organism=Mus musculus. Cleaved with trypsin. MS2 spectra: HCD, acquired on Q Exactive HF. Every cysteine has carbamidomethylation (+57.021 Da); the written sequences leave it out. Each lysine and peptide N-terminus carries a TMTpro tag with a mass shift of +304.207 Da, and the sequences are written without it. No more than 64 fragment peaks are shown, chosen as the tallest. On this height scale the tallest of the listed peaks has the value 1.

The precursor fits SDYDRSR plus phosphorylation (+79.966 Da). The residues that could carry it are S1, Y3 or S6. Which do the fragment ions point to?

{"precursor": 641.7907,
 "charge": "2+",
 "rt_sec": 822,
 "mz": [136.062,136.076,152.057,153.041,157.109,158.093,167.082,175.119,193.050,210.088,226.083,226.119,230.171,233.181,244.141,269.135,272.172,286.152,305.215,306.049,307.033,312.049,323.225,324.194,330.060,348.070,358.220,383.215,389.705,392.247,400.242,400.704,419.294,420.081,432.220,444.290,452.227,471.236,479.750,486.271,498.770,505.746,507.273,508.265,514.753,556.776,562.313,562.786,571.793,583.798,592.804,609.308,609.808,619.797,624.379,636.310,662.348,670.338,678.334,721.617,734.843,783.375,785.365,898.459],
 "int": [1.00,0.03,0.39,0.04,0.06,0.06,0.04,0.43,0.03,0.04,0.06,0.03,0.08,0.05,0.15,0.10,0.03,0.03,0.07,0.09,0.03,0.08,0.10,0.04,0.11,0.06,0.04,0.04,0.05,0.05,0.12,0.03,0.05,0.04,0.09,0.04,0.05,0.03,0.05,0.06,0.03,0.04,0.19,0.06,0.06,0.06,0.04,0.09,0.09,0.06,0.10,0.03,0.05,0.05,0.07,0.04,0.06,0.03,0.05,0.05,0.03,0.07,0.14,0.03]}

Modification at S6 explains b5^2 at 471.236, b3 at 670.338 and b4 at 785.365; modification at Y3 does not. ion(s): b1 at 392.247, b2 at 507.273 and b4 at 785.365 | fits: S6 | does not fit: S1. The modification is assigned to S6: SDYDRS[Phospho]R.

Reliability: secure
Identified fragments: 136.076: immonium Y, 157.109: y1-H2O, 158.093: y1-NH3, 175.119: y1, 244.141: y2-H3PO4, 305.215: intact tag, 392.247: b1, 400.242: y3-H3PO4, 471.236: b5^2, 505.746: b6-H3PO4^2, 507.273: b2, 592.804: parent-H3PO4^2, 670.338: b3, 678.334: y5-H3PO4, 785.365: b4